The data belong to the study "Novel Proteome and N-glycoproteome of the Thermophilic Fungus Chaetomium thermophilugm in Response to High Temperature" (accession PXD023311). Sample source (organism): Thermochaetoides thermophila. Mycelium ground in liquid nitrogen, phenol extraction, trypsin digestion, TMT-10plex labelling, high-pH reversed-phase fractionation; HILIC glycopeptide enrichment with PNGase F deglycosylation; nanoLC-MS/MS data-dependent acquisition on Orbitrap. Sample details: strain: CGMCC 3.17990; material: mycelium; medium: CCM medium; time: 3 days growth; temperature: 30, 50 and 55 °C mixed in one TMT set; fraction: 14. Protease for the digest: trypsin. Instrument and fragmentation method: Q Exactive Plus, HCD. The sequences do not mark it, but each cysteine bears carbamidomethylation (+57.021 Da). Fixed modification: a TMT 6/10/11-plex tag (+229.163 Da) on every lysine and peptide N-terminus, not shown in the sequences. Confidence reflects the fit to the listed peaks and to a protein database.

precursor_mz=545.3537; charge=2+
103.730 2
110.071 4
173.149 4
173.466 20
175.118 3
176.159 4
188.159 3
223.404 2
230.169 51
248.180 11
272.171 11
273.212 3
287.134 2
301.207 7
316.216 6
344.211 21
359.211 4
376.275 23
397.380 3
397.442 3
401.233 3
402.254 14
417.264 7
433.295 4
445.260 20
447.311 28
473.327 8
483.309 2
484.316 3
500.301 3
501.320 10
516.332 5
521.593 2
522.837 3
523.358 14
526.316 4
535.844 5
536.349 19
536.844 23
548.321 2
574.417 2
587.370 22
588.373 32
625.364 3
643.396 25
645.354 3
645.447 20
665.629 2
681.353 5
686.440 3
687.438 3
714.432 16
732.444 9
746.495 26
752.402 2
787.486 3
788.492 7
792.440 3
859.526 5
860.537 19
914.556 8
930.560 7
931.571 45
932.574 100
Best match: GGTAVVK
Estimated confidence: 0.75
Lower-ranked matches: none of these [0.25]
Peak identities:
| m/z | ion |
|---|---|
| 230.169 | tag ion |
| 316.216 | a2+ |
| 344.211 | b2+ |
| 376.275 | y1+ |
| 417.264 | a3+ |
| 445.260 | b3+ |
| 536.349 | prec-H2O++ |
| 536.844 | prec-NH3++ |
| 574.417 | y3+ |
| 645.447 | y4+ |
| 714.432 | b6+ |
| 746.495 | y5+ |
Likely also present: ATVPGGK/2 at m/z 544.34, with b2+ 402.254, y2+ 433.295, b3+ 501.320, y4+ 587.370, y5+ 686.440, y6+ 787.486